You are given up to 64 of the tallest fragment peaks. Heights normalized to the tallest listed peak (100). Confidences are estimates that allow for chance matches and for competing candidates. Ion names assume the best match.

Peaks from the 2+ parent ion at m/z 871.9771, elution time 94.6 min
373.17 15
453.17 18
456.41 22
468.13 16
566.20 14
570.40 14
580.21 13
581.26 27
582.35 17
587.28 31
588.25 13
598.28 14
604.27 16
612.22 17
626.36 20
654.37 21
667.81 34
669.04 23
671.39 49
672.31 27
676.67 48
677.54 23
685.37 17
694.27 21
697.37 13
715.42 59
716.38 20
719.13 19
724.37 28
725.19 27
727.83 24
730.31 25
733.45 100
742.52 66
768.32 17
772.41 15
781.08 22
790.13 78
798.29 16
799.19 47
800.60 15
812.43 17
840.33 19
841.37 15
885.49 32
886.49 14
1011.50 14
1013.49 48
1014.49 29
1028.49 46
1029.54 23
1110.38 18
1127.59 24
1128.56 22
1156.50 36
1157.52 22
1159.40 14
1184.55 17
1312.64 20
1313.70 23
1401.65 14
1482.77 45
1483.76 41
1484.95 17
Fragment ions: 715.42 b6, 1013.49 b9, 1028.49 y11, 1482.77 b15, 1483.76 b15 isotope, 1156.50 y12, 885.49 b8, 587.28 b5, 1014.49 b9 isotope, 730.31 y8, 1127.59 b10, 1029.54 y11 isotope, 1157.52 y12 isotope, 1128.56 b10 isotope, 456.41 b4, 1312.64 b13, 716.38 b6 isotope, 840.33 y9-H2O, 1184.55 b11, 685.37 b14++, 772.41 b7, 1011.50 y11-NH3, 886.49 b8 isotope, 598.28 y7-H2O, 588.25 b5 isotope, 697.37 b6-H2O
Likeliest peptide: TIKIMQGLQNGGAGIIE
P(correct): 99%
Chemical formula: C75H131N21O24S
Monoisotopic mass: 1741.9397 Da
Cleavages seen: 11 of 16
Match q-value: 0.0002
Protein: Tryptophan synthase (trp2, O13831)
Position in protein: 34-50
Taxon: Schizosaccharomyces pombe
Neutral mass: 1741.940 Da
Stretches of unproven order: T1-I4, G12-A13, I16-E17

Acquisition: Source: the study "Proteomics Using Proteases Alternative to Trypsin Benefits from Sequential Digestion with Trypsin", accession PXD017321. organism=Schizosaccharomyces pombe OY26. Conditions of this sample: strain: oy26; material: whole cell lysate; extract: in-gel digest with GluC. Peptides were produced with Glu-C as the protease. Measured on LTQ Orbitrap Elite (CID). Low-resolution MS/MS; allow 0.5 m/z on fragment masses.